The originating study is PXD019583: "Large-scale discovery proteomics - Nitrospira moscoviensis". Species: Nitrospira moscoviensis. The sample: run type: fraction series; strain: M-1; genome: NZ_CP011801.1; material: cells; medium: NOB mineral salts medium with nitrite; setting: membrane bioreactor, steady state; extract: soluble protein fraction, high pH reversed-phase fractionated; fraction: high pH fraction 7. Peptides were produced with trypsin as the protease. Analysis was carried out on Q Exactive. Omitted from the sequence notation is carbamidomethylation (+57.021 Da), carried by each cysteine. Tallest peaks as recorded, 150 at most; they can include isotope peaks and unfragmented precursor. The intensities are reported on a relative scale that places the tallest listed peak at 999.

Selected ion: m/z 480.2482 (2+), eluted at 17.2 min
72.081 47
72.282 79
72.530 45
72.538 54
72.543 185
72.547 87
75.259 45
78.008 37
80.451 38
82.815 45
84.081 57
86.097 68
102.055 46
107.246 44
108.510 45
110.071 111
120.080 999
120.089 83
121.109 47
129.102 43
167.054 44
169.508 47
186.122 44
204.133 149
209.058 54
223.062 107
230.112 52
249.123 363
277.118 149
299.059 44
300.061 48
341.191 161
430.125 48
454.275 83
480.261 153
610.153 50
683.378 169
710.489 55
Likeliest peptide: FETQIHGK, 98%
Calculated monoisotopic mass: 958.4872 Da; Precursor mass error: -5.6 ppm; Matched intensity: 62%; Bond coverage: 4 of 7; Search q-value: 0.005; Residues whose order the peaks leave open: F1-E2, T3-Q4, G7-K8
Ions assigned: 204.133 = y2, 341.191 = y3, 454.275 = y4, 683.378 = y6, 277.118 = b2, 129.102 = y1-H2O, 186.122 = y2-H2O, 249.123 = a2, 230.112 = internal TQ, 84.081 = imm. K-NH3, 86.097 = imm. L/I, 102.055 = imm. E, 110.071 = imm. H, 120.080 = imm. F